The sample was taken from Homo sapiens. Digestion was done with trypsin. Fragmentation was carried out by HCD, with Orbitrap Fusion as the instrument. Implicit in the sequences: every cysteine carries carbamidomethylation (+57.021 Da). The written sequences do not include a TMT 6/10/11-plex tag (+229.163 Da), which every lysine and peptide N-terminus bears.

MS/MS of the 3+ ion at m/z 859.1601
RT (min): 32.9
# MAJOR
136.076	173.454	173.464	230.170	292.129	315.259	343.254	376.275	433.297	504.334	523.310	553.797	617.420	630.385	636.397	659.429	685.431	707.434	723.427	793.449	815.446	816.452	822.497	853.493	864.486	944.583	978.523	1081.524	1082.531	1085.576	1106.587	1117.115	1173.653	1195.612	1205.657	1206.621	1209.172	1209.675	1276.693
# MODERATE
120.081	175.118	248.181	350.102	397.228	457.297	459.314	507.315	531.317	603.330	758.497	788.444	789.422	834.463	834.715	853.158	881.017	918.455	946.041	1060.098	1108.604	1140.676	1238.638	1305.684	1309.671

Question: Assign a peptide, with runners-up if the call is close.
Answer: INTQEYLDVLGRPMVLAGK
Posterior probability: 0.99

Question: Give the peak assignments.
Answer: 136.076 -> imm Y | 230.170 -> cleaved tag | 315.259 -> a1 | 343.254 -> b1 | 376.275 -> y1 | 433.297 -> y2 | 457.297 -> b2 | 504.334 -> y3 | 617.420 -> y4 | 685.431 -> y11 2+ | 815.446 -> b5 | 816.452 -> b12 2+ | 853.158 -> p-H2O 3+ | 853.493 -> p-NH3 3+ | 881.017 -> y14 2+ | 944.583 -> y7 | 1060.098 -> y17 2+ | 1108.604 -> y18-NH3 2+ | 1117.115 -> y18 2+ | 1140.676 -> y9-NH3 | 1206.621 -> b8 | 1305.684 -> b9

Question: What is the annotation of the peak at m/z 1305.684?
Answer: That peak, m/z 1305.684, is b9: the first 9 residues (INTQEYLDV), charge 1+.

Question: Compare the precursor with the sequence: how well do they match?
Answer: The theoretical m/z is 859.1609, which gives an error of -1.0 ppm.

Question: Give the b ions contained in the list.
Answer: b1, b2, b5, b8, b9 and b12.